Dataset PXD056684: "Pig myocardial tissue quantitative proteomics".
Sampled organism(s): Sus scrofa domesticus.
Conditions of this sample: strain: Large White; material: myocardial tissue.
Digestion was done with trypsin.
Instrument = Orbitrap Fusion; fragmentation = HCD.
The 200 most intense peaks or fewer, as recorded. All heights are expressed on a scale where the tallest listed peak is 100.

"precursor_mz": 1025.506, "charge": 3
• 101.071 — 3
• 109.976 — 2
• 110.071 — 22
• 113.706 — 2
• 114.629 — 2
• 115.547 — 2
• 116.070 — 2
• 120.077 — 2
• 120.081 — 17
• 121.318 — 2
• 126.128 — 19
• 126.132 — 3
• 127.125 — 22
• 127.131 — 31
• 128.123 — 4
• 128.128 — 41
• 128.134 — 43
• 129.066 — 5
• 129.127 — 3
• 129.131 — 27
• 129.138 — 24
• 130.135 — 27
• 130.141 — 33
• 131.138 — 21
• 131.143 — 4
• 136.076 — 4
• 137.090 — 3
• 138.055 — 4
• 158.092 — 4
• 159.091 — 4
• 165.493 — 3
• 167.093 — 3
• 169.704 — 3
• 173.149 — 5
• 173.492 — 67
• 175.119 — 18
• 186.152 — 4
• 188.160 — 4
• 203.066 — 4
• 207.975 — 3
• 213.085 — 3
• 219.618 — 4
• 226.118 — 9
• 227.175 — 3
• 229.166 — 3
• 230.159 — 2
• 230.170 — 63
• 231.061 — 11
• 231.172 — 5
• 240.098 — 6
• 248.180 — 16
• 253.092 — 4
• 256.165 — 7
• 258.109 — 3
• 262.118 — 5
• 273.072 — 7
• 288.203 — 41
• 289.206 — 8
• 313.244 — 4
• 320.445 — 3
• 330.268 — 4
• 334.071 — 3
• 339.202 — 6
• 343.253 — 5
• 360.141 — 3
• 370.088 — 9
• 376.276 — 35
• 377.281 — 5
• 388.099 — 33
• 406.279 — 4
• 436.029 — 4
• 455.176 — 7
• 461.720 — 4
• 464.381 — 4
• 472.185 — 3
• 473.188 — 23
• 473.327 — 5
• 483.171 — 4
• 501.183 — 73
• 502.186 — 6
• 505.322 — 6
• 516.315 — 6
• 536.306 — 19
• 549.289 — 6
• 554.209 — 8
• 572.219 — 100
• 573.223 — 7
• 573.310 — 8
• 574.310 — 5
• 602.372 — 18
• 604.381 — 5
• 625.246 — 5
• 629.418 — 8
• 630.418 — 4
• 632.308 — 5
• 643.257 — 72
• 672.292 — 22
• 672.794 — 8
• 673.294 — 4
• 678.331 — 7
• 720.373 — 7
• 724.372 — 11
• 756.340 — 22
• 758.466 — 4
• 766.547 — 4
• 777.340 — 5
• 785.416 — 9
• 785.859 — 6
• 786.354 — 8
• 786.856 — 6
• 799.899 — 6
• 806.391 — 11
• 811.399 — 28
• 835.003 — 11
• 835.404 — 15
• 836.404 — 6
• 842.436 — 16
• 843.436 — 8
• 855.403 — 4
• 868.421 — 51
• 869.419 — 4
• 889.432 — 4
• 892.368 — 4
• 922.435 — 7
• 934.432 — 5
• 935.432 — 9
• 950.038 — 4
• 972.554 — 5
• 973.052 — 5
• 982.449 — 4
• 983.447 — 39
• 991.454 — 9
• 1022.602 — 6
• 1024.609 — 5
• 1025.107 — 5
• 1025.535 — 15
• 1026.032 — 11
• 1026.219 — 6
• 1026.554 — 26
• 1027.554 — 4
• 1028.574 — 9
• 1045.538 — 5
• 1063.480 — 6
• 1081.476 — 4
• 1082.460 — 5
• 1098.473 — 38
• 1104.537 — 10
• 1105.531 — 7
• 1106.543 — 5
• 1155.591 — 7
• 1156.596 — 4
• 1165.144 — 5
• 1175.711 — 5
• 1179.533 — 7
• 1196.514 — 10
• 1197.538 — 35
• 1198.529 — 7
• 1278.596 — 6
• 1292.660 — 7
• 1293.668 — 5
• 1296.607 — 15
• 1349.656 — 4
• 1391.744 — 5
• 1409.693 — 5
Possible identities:
1. (+229.16)-DK(+100.02)FDSC(+57.02)NFNLIVHEAIGPGDLDLR (85%)
Formula: C132[13C]4H209N34[15N]O44S; Calculated monoisotopic mass: 3073.5018 Da; Matched intensity: 35%; Bond coverage: 16 of 23; Observed mass: 3073.496 Da
What each peak is: 230.170 [cleaved tag] | 128.134 [reporter ion] | 128.128 [reporter ion] | 288.203 [y2] | 130.141 [reporter ion] | 127.131 [reporter ion] | 130.135 [reporter ion] | 129.131 [reporter ion] | 129.138 [reporter ion] | 127.125 [reporter ion] | 672.292 [b8^2] | 110.071 [imm. H] | 131.138 [reporter ion] | 126.128 [reporter ion] | 175.119 [y1] | 120.081 [imm. F] | 842.436 [y8] | 835.404 [b4] | 1196.514 [b7] | 785.416 [y7] | 289.206 [y2 13C] | 573.310 [b2] | 786.354 [b10^2 13C] | 843.436 [y8 13C] | 672.794 [b8^2 13C] | 1155.591 [y11] | 922.435 [b5] | 1292.660 [y12] | 720.373 [b3] | 516.315 [y4] | 785.859 [b10^2] | 836.404 [b4 13C] | 786.856 [b10^2 13C2] | 574.310 [b2 13C] | 1293.668 [y12 13C] | 777.340 [b10-NH3^2] | 1082.460 [b6] | 1391.744 [y13] | 231.172 [cleaved tag 13C] | 1156.596 [y11 13C] | 158.092 [y1-NH3] | 673.294 [b8^2 13C2] | 131.143 [reporter ion] | 461.720 [b5^2] | 128.123 [reporter ion] | 129.127 [reporter ion] | 126.132 [reporter ion]